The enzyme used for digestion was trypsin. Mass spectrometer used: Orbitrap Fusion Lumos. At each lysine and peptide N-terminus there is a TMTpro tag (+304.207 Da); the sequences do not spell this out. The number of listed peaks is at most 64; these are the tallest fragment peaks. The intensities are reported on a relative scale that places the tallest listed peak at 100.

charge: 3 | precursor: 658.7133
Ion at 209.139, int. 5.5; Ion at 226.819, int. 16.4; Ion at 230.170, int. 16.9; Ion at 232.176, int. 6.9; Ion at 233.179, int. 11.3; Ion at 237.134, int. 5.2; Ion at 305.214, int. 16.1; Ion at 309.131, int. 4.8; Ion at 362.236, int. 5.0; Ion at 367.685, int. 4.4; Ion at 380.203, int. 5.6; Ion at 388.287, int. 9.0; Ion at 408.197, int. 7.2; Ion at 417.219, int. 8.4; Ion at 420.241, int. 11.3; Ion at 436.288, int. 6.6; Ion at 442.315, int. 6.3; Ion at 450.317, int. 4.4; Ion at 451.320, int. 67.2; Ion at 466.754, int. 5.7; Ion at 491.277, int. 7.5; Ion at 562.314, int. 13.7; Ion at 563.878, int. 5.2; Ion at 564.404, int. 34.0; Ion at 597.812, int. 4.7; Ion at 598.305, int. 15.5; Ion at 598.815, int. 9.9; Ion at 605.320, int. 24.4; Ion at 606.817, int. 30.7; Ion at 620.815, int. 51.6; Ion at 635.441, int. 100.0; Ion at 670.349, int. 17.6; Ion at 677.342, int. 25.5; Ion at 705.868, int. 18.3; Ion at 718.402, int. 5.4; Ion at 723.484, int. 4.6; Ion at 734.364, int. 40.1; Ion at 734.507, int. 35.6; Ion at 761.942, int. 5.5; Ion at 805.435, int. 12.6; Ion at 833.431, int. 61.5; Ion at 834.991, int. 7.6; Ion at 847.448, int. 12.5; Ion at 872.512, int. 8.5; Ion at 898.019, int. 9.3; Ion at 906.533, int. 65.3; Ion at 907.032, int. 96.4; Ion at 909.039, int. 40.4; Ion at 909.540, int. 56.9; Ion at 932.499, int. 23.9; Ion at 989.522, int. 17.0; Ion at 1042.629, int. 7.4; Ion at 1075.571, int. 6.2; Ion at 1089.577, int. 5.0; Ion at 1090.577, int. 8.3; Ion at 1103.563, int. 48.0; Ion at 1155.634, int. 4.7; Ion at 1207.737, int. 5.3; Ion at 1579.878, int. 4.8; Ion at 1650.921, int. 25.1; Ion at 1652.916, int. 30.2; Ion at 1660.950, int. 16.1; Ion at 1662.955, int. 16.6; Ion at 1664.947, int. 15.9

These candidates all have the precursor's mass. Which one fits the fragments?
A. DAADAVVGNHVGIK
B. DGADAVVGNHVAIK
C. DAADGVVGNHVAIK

C, namely DAADGVVGNHVAIK.

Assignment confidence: very strong, 99%
Fragment matches: 451.320 [y1] | 564.404 [y2] | 635.441 [y3] | 734.507 [y4] | 436.288 [y5²⁺] | 1042.629 [y7] | 420.241 [b1] | 491.277 [b2] | 562.314 [b3] | 677.342 [b4] | 734.364 [b5] | 833.431 [b6] | 932.499 [b7] | 989.522 [b8] | 1103.563 [b9] | 620.815 [b10²⁺] | 670.349 [b11²⁺] | 705.868 [b12²⁺] | 805.435 [a6] | 1075.571 [a9] | 209.139 [int. HV-CO] | 237.134 [int. HV] | 309.131 [int. GNH] | 408.197 [int. VGNH] | 305.214 [cleaved tag]